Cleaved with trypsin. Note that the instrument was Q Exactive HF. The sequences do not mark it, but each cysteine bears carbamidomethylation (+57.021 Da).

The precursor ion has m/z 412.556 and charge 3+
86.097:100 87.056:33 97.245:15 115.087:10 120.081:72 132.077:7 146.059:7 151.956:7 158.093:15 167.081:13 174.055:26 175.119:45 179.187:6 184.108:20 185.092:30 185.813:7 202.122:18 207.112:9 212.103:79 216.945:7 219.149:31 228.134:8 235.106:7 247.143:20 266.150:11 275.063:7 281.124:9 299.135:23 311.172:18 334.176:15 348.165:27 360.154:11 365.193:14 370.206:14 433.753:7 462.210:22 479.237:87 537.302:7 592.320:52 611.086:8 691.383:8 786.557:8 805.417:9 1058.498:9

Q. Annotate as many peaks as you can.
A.
* 175.119 = y1 +R
* 365.193 = y2 +W(kyn)
* 479.237 = y3 +N
* 592.320 = y4 +L
* 691.383 = y5 +V
* 247.143 = b2 +VF
* 334.176 = b3 +S
* 158.093 = y1-NH3
* 348.165 = y2-NH3
* 462.210 = y3-NH3
* 219.149 = a2
* 167.081 = int SP-H2O
* 184.108 = int PN-CO
* 185.092 = int SP
* 207.112 = int FS-CO
* 212.103 = int PN
* 228.134 = int LN
* 235.106 = int FS
* 281.124 = int SPN-H2O
* 299.135 = int SPN
* 311.172 = int PNV
* 86.097 = imm L/I
* 87.056 = imm N
* 120.081 = imm F

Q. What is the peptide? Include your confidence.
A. VFSPNVLNW(kyn)R
Probability correct: 90%